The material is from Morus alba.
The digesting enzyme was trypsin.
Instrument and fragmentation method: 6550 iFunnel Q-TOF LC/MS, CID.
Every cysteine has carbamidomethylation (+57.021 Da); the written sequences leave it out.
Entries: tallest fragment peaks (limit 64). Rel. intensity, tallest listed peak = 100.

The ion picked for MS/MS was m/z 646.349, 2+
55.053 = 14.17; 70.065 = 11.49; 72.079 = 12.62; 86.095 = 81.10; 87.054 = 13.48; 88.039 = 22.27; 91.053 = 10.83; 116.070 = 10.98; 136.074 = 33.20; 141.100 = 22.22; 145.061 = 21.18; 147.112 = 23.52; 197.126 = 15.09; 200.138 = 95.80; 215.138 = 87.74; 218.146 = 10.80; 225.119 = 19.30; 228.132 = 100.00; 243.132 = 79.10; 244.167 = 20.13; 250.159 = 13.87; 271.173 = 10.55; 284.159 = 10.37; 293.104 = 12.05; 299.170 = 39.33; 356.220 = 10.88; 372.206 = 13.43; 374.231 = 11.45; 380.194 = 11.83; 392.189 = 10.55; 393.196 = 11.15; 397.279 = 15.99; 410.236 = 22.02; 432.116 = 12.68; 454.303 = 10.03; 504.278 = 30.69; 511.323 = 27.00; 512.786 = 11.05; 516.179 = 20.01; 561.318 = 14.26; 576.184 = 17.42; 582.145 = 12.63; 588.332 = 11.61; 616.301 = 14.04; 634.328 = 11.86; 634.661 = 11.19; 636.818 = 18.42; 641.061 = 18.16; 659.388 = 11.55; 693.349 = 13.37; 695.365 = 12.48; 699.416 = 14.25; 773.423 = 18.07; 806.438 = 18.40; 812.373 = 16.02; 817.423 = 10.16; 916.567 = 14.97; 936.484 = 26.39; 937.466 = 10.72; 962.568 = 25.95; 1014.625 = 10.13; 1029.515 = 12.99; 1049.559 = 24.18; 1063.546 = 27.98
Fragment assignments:
ion	m/z
y1 +K	147.112
y2 +P	244.167
y4 +PL	454.303
y5 +G	511.323
y7 +DF	773.423
y8 +Y	936.484
y9 +I	1049.559
b2 +EI	243.132
b3 +I	356.220
b5-H2O	616.301
a2	215.138
P immonium	70.065
L/I immonium	86.095
D immonium	88.039
Y immonium	136.074
Best candidate: EIIYDFGPLPK, almost certain, 99%
Formula: C63H94N12O17 | Theoretical neutral mass: 1290.6860 Da | Intensity explained: 35% | Bonds covered: 7 of 10 | Protein match: Delta-1-pyrroline-5-carboxylate dehydrogenase 12A1 (L484_007630, W9QIA3) | Location: 630-640 | Observed mass: 1290.683 Da | Order not shown by the fragments: E1-I2, D5-F6, P8-L9